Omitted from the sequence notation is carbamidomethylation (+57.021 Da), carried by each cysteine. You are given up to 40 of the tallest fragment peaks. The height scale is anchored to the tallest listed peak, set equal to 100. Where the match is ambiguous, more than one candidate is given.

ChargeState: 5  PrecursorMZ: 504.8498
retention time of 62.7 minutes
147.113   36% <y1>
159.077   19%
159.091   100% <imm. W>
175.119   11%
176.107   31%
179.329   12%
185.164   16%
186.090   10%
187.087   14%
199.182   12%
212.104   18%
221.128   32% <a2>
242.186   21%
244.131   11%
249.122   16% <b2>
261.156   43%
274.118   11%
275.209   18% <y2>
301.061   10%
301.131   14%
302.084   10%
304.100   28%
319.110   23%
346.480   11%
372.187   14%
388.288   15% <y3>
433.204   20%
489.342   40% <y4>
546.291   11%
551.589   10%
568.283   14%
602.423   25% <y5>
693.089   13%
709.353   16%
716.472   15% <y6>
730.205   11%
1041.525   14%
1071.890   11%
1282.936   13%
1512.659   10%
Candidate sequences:
#1 FTDDDRTDHLSWEWNLTIKK (confidence 0.90)
Modified residues: none
Formula: C113H166N30O36
Precursor mass error: +1.8 ppm
Share of listed intensity explained: 38%
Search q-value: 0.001
From protein: Rho GDP-dissociation inhibitor 1 (ARHGDIA, P19803)
Neutral mass: 2519.213 Da

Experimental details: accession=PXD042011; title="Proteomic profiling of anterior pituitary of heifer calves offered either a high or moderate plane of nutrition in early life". The sample originates from Bos taurus. Sample details: material: anterior pituitary; time: 21 weeks of age. The protease here was trypsin. How were the spectra acquired? On Q Exactive HF, using HCD.